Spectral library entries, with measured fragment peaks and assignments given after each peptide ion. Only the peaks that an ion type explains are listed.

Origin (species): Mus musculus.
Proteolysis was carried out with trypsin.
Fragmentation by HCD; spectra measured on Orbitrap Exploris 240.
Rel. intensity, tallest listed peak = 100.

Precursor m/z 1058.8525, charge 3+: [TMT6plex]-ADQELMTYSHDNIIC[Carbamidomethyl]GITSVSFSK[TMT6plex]
817.856 = 100 b12 2+
760.835 = 95 b11 2+
110.070 = 82 Imm-H
697.396 = 80 y4
786.406 = 67 b5
917.444 = 65 b6
984.540 = 60 y7
673.324 = 55 b4
1018.491 = 51 b7
1268.581 = 43 b9
1314.670 = 43 y10
230.167 = 42 tag ion
416.228 = 36 b2
463.301 = 34 y2
1181.551 = 34 b8
883.494 = 34 y6
1154.644 = 31 y9
610.367 = 30 y3
874.397 = 30 b13 2+
1000.480 = 29 b7-H2O
136.074 = 27 Imm-Y
376.270 = 26 y1
796.463 = 24 y5
1427.753 = 24 y11
1250.570 = 22 b9-H2O
1163.541 = 19 b8-H2O
253.089 = 18 HD internal
340.120 = 16 SHD internal
367.130 = 13 HDN internal
809.348 = 12 b12-NH3 2+
225.095 = 11 SH internal
544.284 = 11 b3
1153.553 = 11 a8
751.830 = 11 b11-H2O 2+
808.851 = 10 b12-H2O 2+
454.161 = 10 SHDN internal
645.330 = 9 a4
1097.620 = 9 y8
694.318 = 9 b10-H2O 2+
758.412 = 9 a5
703.323 = 9 b10 2+
889.450 = 8 a6
331.138 = 8 IC[Carbamidomethyl]G internal
930.938 = 8 b14 2+
301.202 = 7 b1
343.156 = 7 DNI internal
197.100 = 7 SH-CO internal
480.213 = 7 HDNI internal
1240.588 = 7 a9
503.181 = 6 YSHD internal
865.886 = 6 b13-NH3 2+
966.528 = 6 y7-H2O
230.074 = 5 DN internal
990.497 = 5 a7
865.393 = 5 b13-H2O 2+
322.110 = 5 SHD-H2O internal
1137.528 = 5 b18-H2O 2+
273.208 = 4 a1
1540.834 = 4 y12
218.056 = 4 C[Carbamidomethyl]G internal
1520.653 = 3 b11
Confidence: secure, 99%

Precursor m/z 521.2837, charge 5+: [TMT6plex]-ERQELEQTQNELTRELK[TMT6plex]
616.354 = 100 y8 2+
507.766 = 96 b6 2+
571.795 = 85 b7 2+
494.814 = 75 y6 2+
376.270 = 73 y1
230.167 = 61 tag ion
443.247 = 59 b5 2+
386.705 = 57 b4 2+
438.273 = 41 y5 2+
559.334 = 36 y7 2+
613.312 = 29 b8-H2O 2+
622.316 = 28 b8 2+
671.869 = 28 y9-NH3 2+
607.841 = 25 y8-NH3 2+
489.352 = 20 y2
858.509 = 18 y5-NH3
498.279 = 16 b2-NH3
680.383 = 16 y9 2+
618.394 = 15 y3
755.374 = 13 b4-NH3
686.345 = 13 b9 2+
226.079 = 12 NE-H2O internal
1014.523 = 11 b6
527.286 = 10 RQEL internal
772.399 = 9 b4
626.337 = 9 b3-NH3
550.329 = 9 y7-H2O 2+
743.361 = 9 b10 2+
244.089 = 9 NE internal
212.100 = 8 QT-H2O internal
677.340 = 8 b9-H2O 2+
722.393 = 7 y10-NH3 2+
757.467 = 7 y4-NH3
734.851 = 7 b10-NH3 2+
498.763 = 6 b6-H2O 2+
378.192 = 6 b4-NH3 2+
730.904 = 6 y10 2+
434.241 = 6 b5-H2O 2+
230.110 = 6 QT internal
Confidence: secure, 99%

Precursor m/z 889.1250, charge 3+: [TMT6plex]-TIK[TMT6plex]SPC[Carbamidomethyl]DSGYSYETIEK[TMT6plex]
630.845 = 100 b7 2+
230.166 = 85 tag ion
505.311 = 63 y2
719.438 = 56 y4
376.270 = 50 y1
702.870 = 49 b9 2+
618.393 = 37 y3
848.478 = 35 y5
784.400 = 31 b10 2+
1098.570 = 30 y7
827.915 = 28 b11 2+
1011.540 = 24 y6
818.910 = 23 b11-H2O 2+
973.966 = 20 b13 2+
331.213 = 20 b1
674.360 = 20 b8 2+
801.548 = 20 b3
1405.679 = 19 y10
444.792 = 19 b4 2+
136.074 = 19 Imm-Y
444.295 = 16 b2
1260.683 = 12 b7
401.278 = 12 b3 2+
1024.490 = 10 b14 2+
573.332 = 10 b6 2+
1318.649 = 9 y9
909.446 = 9 b12 2+
830.468 = 9 y5-H2O
1015.484 = 9 b14-H2O 2+
883.455 = 9 prec-NH3 3+
900.441 = 8 b12-H2O 2+
223.105 = 8 YS-CO internal
1777.786 = 8 y13
693.865 = 7 b9-H2O 2+
1112.040 = 7 y15 2+ iso1
303.218 = 7 a1
416.301 = 6 a2
487.300 = 6 y2-H2O
1567.793 = 5 b10
1539.802 = 5 a10
251.099 = 5 YS internal
1404.736 = 5 b9
701.429 = 4 y4-H2O
883.120 = 4 prec-H2O 3+
773.551 = 4 a3
373.112 = 4 PC[Carbamidomethyl]D internal
1111.544 = 4 y15 2+
870.571 = 4 b4-H2O
621.842 = 4 b7-H2O 2+
293.109 = 4 YE internal
1864.817 = 4 y14
1080.557 = 4 y7-H2O
1347.718 = 4 b8
1520.703 = 3 y11
1387.668 = 3 y10-H2O
Confidence: secure, 99%

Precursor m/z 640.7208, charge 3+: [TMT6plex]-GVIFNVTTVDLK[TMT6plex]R
760.442 = 100 b5
230.166 = 100 tag ion
120.079 = 89 Imm-F
499.338 = 85 b3
175.116 = 74 y1
646.404 = 70 b4
323.230 = 58 y3 2+
386.254 = 51 b2
1061.634 = 48 y7
645.450 = 33 y3
1421.810 = 30 y10
1274.744 = 27 y9
960.585 = 26 y6
358.261 = 20 a2
743.450 = 19 y4-NH3
711.410 = 18 y10 2+
1275.689 = 17 b10
767.950 = 16 y11 2+
471.342 = 15 a3
1044.607 = 15 y7-NH3
287.187 = 14 b1
943.557 = 14 y6-NH3
842.516 = 11 y5-NH3
628.427 = 10 y3-NH3
618.411 = 10 a4
1043.599 = 7 b8-H2O
635.039 = 7 prec-NH3 3+
112.086 = 6 Imm-R-NH3
Confidence: secure, 99%

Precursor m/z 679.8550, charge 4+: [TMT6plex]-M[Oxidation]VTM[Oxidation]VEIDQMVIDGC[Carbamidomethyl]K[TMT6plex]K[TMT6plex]
230.166 = 100 tag ion
589.841 = 69 y6 2+
724.345 = 66 b4
475.789 = 61 y4 2+
639.376 = 50 y7 2+
952.452 = 42 b6
826.436 = 34 y10 2+
376.270 = 32 y1
533.299 = 31 y5 2+
660.349 = 28 b4-CH4SO
823.411 = 28 b5
704.895 = 27 y8 2+
888.457 = 26 b6-CH4SO
760.411 = 22 y9-NH3 2+
559.304 = 18 b3-H2O
759.411 = 17 b5-CH4SO
577.313 = 15 b3
1065.600 = 12 y5
1178.671 = 12 y6
768.923 = 10 y9 2+
377.200 = 9 b1
882.978 = 9 y11 2+
513.319 = 9 b3-CH4SO
Confidence: secure, 99%